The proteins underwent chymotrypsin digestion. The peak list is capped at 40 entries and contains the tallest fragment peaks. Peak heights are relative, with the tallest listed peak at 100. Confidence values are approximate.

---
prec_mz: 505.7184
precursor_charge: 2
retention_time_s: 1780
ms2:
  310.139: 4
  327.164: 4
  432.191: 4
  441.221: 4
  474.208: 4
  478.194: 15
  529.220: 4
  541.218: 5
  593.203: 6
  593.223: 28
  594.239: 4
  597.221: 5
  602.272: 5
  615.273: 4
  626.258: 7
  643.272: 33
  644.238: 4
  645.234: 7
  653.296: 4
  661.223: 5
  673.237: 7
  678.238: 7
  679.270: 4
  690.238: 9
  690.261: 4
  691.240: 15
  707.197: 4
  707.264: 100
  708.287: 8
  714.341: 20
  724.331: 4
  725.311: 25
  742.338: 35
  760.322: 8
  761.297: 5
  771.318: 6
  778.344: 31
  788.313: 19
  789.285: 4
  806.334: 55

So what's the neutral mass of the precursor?
1009.422 Da, which is the difference m/z − 1.00728 multiplied by 2.

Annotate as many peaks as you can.
ion	m/z
b4	478.194
b5 +D	593.223
b6 +N	707.264
b7 +V	806.334
b3-64	327.164
b6-64	643.272
b6-17	690.238
b7-64	742.338
b7-18	788.313
a6	679.270
a7	778.344

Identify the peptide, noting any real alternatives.
KM(ox)DSDNVW
Confidence: 0.95

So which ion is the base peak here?
The peak at m/z 707.264 is b6: the first 6 residues (KMDSDN), charge 1+.

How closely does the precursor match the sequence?
m/z (calc) = 505.7160; error = +4.7 ppm.

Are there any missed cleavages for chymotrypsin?
Missed sites: 0.

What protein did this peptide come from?
Serine/threonine-protein phosphatase BSU1 (BSU1, Q9LR78), residues 235 to 242 (other genes whose proteins hold it: 2).